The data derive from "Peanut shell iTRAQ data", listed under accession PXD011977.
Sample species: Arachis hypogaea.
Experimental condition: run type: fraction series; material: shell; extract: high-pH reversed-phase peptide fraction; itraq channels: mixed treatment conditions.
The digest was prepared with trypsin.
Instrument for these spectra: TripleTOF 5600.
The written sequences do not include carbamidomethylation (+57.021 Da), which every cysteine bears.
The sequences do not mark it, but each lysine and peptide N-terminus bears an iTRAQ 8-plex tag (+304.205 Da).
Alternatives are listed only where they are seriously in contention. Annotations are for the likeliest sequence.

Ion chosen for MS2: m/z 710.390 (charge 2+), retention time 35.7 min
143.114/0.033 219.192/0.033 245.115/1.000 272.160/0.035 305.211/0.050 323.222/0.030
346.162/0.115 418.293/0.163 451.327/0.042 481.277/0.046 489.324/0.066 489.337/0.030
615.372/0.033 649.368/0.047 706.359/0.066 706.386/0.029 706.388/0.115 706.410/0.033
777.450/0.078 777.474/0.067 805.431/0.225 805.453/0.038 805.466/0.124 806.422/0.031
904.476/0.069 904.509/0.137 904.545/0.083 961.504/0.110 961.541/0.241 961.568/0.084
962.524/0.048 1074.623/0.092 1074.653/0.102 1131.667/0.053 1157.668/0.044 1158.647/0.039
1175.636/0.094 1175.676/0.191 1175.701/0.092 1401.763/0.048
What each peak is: 245.115 = y2+ +PE, 346.162 = y3+ +T, 418.293 = b1+ +L, 489.337 = b2+ +A, 649.368 = b3+ +C, 706.386 = b4+ +G, 805.453 = b5+ +V, 904.509 = b6+ +V, 961.541 = b7+ +G, 1074.623 = b8+ +L, 1175.676 = b9+ +T, 1157.668 = b9-H2O+, 272.160 = internal GLT, 305.211 = tag ion
Ranked matches:
#1 LACGVVGLTPE	99%
Mods: only the fixed ones | Matched intensity: 55% | Backbone bonds with an ion: 9 of 10 | Measured neutral mass: 1418.765 Da